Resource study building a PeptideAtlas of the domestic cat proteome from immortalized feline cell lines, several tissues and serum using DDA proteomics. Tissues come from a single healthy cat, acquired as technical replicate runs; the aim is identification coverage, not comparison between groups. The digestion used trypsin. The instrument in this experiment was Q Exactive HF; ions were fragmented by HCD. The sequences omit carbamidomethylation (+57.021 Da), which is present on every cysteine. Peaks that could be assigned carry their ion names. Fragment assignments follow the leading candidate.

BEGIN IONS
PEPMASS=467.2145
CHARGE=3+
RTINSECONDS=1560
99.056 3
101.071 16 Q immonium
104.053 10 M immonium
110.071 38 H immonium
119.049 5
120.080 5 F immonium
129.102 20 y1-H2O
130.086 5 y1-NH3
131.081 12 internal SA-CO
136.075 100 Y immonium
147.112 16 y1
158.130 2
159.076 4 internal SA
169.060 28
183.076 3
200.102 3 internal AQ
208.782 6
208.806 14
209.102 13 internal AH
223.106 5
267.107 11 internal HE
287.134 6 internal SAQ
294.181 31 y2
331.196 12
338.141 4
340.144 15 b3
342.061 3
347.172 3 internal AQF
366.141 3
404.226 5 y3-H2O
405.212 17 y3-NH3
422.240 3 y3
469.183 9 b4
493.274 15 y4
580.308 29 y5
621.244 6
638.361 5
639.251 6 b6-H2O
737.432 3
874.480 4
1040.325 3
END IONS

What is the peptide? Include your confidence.
MAHETSYSAQFK
Confidence in the match: confident

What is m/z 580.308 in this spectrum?
m/z 580.308 represents y5, namely the last 5 residues (SAQFK), charge 1+.

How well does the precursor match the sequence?
The deviation from the calculated m/z of 467.2152 is -1.5 ppm.

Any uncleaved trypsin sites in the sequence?
None present.

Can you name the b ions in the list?
b3 and b4.